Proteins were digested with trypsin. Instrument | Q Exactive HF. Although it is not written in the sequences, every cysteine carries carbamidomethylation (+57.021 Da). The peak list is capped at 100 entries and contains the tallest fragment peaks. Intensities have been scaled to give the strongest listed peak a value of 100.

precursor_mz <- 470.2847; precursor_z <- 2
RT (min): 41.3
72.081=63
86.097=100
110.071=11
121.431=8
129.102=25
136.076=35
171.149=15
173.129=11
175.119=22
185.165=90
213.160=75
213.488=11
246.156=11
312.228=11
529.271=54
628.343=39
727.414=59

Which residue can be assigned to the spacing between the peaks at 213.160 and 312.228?
gap=99.068; residue=valine (V); residue mass=99.068

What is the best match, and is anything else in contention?
- IVVVGPEAR (firm)

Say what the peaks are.
72.081 → immonium V
86.097 → immonium L/I
175.119 → y1
185.165 → a2
213.160 → b2
246.156 → y2
312.228 → b3
529.271 → y5
628.343 → y6
727.414 → y7

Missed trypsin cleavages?
No missed sites.

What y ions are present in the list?
y1, y2, y5, y6 and y7.

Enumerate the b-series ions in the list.
b2 and b3.